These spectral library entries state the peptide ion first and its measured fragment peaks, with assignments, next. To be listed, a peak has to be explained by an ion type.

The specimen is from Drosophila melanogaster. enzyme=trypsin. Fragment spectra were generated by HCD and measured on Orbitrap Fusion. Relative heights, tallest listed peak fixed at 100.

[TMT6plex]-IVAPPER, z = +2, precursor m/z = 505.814
513.360/100.0 = b_3;
175.119/76.0 = y_1;
230.170/66.3 = cleaved tag;
481.240/56.3 = y_4-17;
442.322/47.1 = b_2;
343.254/34.9 = b_1;
668.372/31.6 = y_6;
498.267/29.1 = y_4;
315.259/25.2 = a_1;
384.187/19.0 = y_3-17;
569.304/17.7 = y_5;
158.092/10.1 = y_1-17;
324.155/8.4 = internal PPE;
227.102/8.2 = internal PE;
112.087/7.8 = immonium R-17;
485.364/7.5 = a_3;
552.277/6.6 = y_5-17;
169.097/5.7 = internal AP;
414.327/5.6 = a_2;
401.214/5.1 = y_3;
195.113/4.7 = internal PP;
141.102/4.4 = internal AP-28;
610.410/2.6 = b_4;
836.508/2.6 = b_6;
480.256/2.5 = y_4-18;
808.513/2.5 = a_6;
157.108/2.4 = y_1-18;
287.135/2.2 = y_2-17;
199.107/1.9 = internal PE-28;
304.161/1.8 = y_2;
167.118/1.5 = internal PP-28
ID confidence: confident

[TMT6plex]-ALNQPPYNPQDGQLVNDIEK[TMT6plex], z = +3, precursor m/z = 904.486
656.393/100.0 = b_4;
528.334/36.4 = b_3;
847.472/34.6 = y_5;
1127.604/27.5 = b_8;
946.541/26.8 = y_6;
376.275/26.4 = y_1;
628.398/26.3 = a_4;
505.318/26.0 = y_2;
230.170/24.8 = cleaved tag;
618.402/23.2 = y_3;
472.219/21.8 = internal PPYN;
226.118/17.7 = internal QP;
341.145/16.1 = internal PQD;
733.428/13.4 = y_4;
1013.561/11.8 = b_7;
301.207/11.7 = b_1;
414.291/9.9 = b_2;
1059.622/9.8 = y_7;
526.225/9.5 = internal PQDGQ;
986.570/7.6 = a_7 13C;
753.445/7.4 = b_5;
985.567/7.2 = a_7;
375.166/7.0 = internal PYN;
1110.580/7.0 = b_8-17;
186.087/5.9 = internal GQ;
198.123/5.8 = internal QP-28;
1099.611/5.7 = a_8;
830.444/5.6 = y_5-17;
398.167/5.2 = internal PQDG;
136.076/5.1 = immonium Y;
273.211/5.1 = a_1;
500.339/4.7 = a_3;
1244.702/4.4 = y_9;
639.308/4.2 = internal PQDGQL;
301.114/3.9 = internal QDG;
1359.726/3.6 = y_10;
639.367/3.6 = b_4-17;
487.308/3.1 = y_2-18;
358.176/3.0 = internal PPY
ID confidence: confident

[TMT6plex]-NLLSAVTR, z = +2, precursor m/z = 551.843
175.119/100.0 = y_1;
728.450/76.7 = b_5;
657.413/60.5 = b_4;
230.170/51.7 = cleaved tag;
344.213/49.5 = b_1;
457.297/46.9 = b_2;
259.140/33.7 = y_2-17;
570.381/30.5 = b_3;
639.402/28.9 = b_4-18;
158.092/28.3 = y_1-17;
759.471/25.7 = y_7;
827.518/24.9 = b_6;
710.439/24.2 = b_5-18;
646.387/21.8 = y_6;
533.304/19.5 = y_5;
429.302/15.8 = a_2;
543.329/13.5 = p-17^2+;
700.454/13.1 = a_5;
112.087/11.1 = immonium R-17;
276.166/11.1 = y_2;
316.218/11.1 = a_1;
542.838/10.6 = p-18^2+;
446.272/8.1 = y_4;
201.123/7.5 = internal LS;
358.208/7.0 = y_3-17;
254.150/5.9 = internal LSA-18;
375.235/5.7 = y_3;
542.387/5.5 = a_3;
159.076/4.5 = internal SA;
799.523/4.4 = a_6;
272.160/4.3 = internal LSA;
629.419/4.2 = a_4;
258.145/3.8 = internal SAV
ID confidence: confident

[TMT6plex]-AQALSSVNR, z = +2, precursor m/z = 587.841
175.119/100.0 = y_1;
230.169/67.9 = cleaved tag;
579.326/67.6 = p-17^2+;
500.302/37.8 = b_3;
301.206/22.3 = b_1;
429.265/22.0 = b_2;
158.092/21.9 = y_1-17;
273.212/20.8 = a_1;
787.450/20.7 = b_6;
272.135/19.4 = y_2-17;
700.418/19.4 = b_5;
769.437/18.7 = b_6-18;
613.388/17.7 = b_4;
874.473/17.6 = y_8;
112.087/16.3 = immonium R-17;
578.835/16.0 = p-18^2+;
746.414/13.4 = y_7;
562.293/11.8 = y_5;
401.270/11.0 = a_2;
972.566/9.6 = a_8;
1000.552/7.6 = b_8;
472.305/7.0 = a_3;
682.404/6.5 = b_5-18;
886.513/6.4 = b_7;
759.453/6.2 = a_6
ID confidence: confident

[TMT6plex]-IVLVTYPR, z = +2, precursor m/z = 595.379
230.170/100.0 = cleaved tag;
136.075/90.6 = immonium Y;
175.119/76.2 = y_1;
847.505/39.3 = y_7;
255.145/39.0 = y_2-17;
555.405/38.7 = b_3;
654.476/35.6 = b_4;
737.512/27.2 = b_5-18;
442.322/21.9 = b_2;
755.519/21.9 = b_5;
158.092/20.8 = y_1-17;
272.171/19.1 = y_2;
418.204/18.3 = y_3-17;
343.254/17.4 = b_1
ID confidence: confident